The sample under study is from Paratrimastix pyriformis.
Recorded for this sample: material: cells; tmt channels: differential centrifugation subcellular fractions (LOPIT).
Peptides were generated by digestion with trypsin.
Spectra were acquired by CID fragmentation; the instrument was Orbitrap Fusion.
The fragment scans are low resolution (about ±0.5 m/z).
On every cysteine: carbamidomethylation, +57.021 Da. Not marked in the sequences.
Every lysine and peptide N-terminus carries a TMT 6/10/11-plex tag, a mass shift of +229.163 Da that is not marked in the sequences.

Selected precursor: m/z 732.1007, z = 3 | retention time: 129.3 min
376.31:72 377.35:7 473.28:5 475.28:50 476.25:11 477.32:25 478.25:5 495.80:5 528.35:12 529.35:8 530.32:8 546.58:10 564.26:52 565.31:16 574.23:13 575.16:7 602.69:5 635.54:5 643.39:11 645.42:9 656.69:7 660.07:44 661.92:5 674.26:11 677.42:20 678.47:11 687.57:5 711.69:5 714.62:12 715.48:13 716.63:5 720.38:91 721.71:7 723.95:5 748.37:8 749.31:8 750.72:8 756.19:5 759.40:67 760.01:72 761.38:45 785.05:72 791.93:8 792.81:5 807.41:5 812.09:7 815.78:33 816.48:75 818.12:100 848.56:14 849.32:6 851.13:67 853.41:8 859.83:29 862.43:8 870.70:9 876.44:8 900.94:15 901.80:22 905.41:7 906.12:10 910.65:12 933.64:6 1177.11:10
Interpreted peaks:
- y1+, 376.31
- y2+, 477.32
- y3+, 564.26
- y4+, 677.42
- y5+, 748.37
- y6+, 876.44
- b6+, 862.43
- b8++, 546.58
- b10++, 660.07
- b11++, 723.95
- b13++, 815.78
- b14++, 859.83
- b12++ or y12++, 759.40
- y1+ iso1, 377.35
- y2+ iso1, 478.25
- y3+ iso1, 565.31
ID: AYLTLAQTNLQAISTK
Conf.: confident
Modifications: only the fixed ones
Chemical formula: C93[13C]8H170N22[15N]2O29
Explained intensity: 31%
Backbone bonds with an ion: 8 of 15
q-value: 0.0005
Source protein: Adaptor protein complex 4 (AP-4) (PAPYR_5907, A0ABQ8UJF9)
Species: Paratrimastix pyriformis
Neutral mass: 2193.280 Da